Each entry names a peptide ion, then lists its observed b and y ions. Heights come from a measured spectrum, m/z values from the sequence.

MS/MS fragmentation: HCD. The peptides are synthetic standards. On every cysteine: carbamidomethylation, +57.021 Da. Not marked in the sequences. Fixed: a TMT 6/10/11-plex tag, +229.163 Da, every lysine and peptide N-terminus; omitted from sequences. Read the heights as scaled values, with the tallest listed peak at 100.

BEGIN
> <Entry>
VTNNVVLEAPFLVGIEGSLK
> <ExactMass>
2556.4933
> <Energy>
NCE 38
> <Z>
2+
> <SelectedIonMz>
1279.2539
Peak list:
329.239[47] = b1
376.276[61] = y1
430.286[23] = b2
489.360[25] = y2
544.329[24] = b3
576.392[18] = y3
633.413[58] = y4
658.372[91] = b4
730.440[9] = y12^2
757.441[100] = b5
762.456[38] = y5
856.509[92] = b6
875.540[11] = y6
932.561[58] = y7
969.593[47] = b7
1031.630[25] = y8
1098.636[63] = b8
1144.714[12] = y9
1169.673[38] = b9
1291.782[3] = y10
1388.835[41] = y11
1413.794[3] = b11
1459.872[15] = y12
1526.878[3] = b12
1588.915[7] = y13
1625.946[2] = b13
1701.999[5] = y14
1801.067[4] = y15
END

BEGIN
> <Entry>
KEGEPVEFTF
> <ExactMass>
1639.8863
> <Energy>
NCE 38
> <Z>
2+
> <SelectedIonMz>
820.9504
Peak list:
166.086[19] = y1
267.134[28] = y2
500.297[100] = b5^2
549.832[58] = b6^2
587.428[13] = b1
614.353[78] = b7^2
687.887[9] = b8^2
716.471[7] = b2
738.411[1] = b9^2
773.492[7] = b3
902.535[25] = b4
999.588[5] = b5
1098.656[5] = b6
1227.698[7] = b7
END

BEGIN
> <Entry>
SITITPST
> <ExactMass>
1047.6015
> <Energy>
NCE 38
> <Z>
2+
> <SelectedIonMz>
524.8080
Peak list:
120.066[6] = y1
207.098[16] = y2
304.150[57] = y3
317.202[17] = b1
405.198[4] = y4
430.286[28] = b2
531.334[100] = b3
644.418[78] = b4
745.466[58] = b5
END

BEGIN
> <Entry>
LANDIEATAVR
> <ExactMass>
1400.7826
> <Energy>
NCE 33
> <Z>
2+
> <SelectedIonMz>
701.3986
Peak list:
175.119[93] = y1
274.187[6] = y2
343.254[72] = b1
345.224[7] = y3
414.291[30] = b2
446.272[6] = y4
517.309[54] = y5
528.334[13] = b3
643.361[100] = b4
646.352[10] = y6
756.445[25] = b5
759.436[70] = y7
874.463[8] = y8
885.488[31] = b6
956.525[13] = b7
988.506[14] = y9
1057.573[9] = b8
1059.543[40] = y10
1128.610[12] = b9
1227.678[14] = b10
END

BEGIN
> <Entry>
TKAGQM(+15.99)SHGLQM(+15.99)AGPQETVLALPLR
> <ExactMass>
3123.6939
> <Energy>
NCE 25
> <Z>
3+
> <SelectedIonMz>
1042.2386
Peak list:
175.119[36] = y1
385.256[100] = y3
498.340[36] = y4
569.377[32] = y5
658.363[79] = b8^2
682.461[32] = y6
686.874[23] = b9^2
743.416[45] = b10^2
807.445[83] = b11^2
880.963[72] = b12^2
905.498[23] = y17^2
916.482[98] = b13^2
944.992[66] = b14^2
1236.731[58] = y11
1293.753[79] = y12
1314.188[49] = b21^2
1315.719[40] = b8
1364.790[34] = y13
1370.730[66] = b22^2
END

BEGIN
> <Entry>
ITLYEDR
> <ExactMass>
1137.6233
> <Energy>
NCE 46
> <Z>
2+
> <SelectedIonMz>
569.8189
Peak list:
175.119[100] = y1
290.146[38] = y2
343.254[28] = b1
419.188[4] = y3
444.302[54] = b2
557.386[31] = b3
582.252[6] = y4
695.336[5] = y5
720.449[7] = b4
796.384[9] = y6
849.492[2] = b5
END

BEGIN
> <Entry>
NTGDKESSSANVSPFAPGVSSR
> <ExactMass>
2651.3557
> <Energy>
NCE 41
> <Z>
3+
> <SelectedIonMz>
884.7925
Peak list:
175.119[14] = y1
262.151[3] = y2
344.213[17] = b1
349.183[6] = y3
445.261[4] = b2
487.787[3] = b5^2
505.273[3] = y5
552.308[12] = b6^2
595.825[9] = b7^2
602.326[54] = y6
617.309[38] = b4
639.341[13] = b8^2
673.363[16] = y7
682.857[24] = b9^2
718.375[30] = b10^2
775.384[100] = y16^2
820.431[11] = y8
824.931[17] = b12^2
868.447[24] = b13^2
917.484[65] = y9
990.507[2] = b15^2
1004.516[44] = y10
1018.534[20] = y18^2
1103.610[12] = b6
1104.558[10] = y20^2
1155.082[3] = y21^2
1217.627[10] = y12
1239.629[8] = b21^2
1288.664[6] = y13
1375.696[7] = y14
1462.729[7] = y15
1549.760[11] = y16
END

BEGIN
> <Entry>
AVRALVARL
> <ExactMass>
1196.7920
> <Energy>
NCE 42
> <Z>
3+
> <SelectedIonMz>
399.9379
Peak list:
132.102[8] = y1
278.692[42] = b3^2
288.203[7] = y2
301.207[100] = b1
314.211[18] = b4^2
359.240[27] = y3
370.753[36] = b5^2
400.276[57] = b2
420.287[24] = b6^2
449.303[5] = y8^2
455.805[15] = b7^2
458.309[90] = y4
556.377[4] = b3
571.393[19] = y5
627.414[2] = b4
642.430[23] = y6
740.498[5] = b5
839.566[2] = b6
END

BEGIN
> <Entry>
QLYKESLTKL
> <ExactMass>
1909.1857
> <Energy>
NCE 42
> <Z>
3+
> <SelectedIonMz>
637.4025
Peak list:
132.102[1] = y1
358.229[100] = b1
471.313[38] = b2
489.360[22] = y2
496.321[9] = b4^2
560.842[19] = b5^2
590.407[26] = y3
604.358[20] = b6^2
634.376[20] = b3
638.916[9] = y7^2
660.900[11] = b7^2
703.492[9] = y4
711.424[9] = b8^2
720.447[18] = y8^2
776.989[18] = y9^2
790.524[22] = y5
919.566[13] = y6
991.634[2] = b4
1120.677[7] = b5
1207.709[3] = b6
1276.824[1] = y7
1320.793[2] = b7
1439.887[2] = y8
END

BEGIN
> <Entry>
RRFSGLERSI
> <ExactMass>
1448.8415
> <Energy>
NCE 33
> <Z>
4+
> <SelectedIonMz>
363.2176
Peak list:
132.102[14] = y1
181.462[20] = b2^3
193.639[4] = b1^2
219.134[14] = y2
230.485[11] = b3^3
259.496[11] = b4^3
271.690[9] = b2^2
278.503[39] = b5^3
309.184[12] = y5^2
316.198[14] = b6^3
359.212[54] = b7^3
375.235[45] = y3
388.740[16] = b4^2
411.246[18] = b8^3
417.251[54] = b5^2
440.256[21] = b9^3
473.793[16] = b6^2
504.278[100] = y4
538.314[34] = b7^2
617.362[12] = y5
674.383[12] = y6
761.415[7] = y7
908.484[2] = y8
END

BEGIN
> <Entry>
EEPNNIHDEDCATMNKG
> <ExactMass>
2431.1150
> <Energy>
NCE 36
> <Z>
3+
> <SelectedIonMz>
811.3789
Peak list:
359.213[13] = b1
433.297[17] = y2
488.255[43] = b2
532.272[15] = b7^2
547.340[25] = y3
585.308[5] = b3
589.786[36] = b8^2
654.307[6] = b9^2
678.381[21] = y4
699.351[32] = b4
711.820[18] = b10^2
753.829[17] = y11^2
779.428[56] = y5
791.836[10] = b11^2
813.394[100] = b5
827.354[6] = b12^2
850.465[21] = y6
926.478[57] = b6
1010.496[19] = y7
1125.523[12] = y8
1254.566[15] = y9
1369.593[19] = y10
1422.633[10] = b10
1506.651[6] = y11
END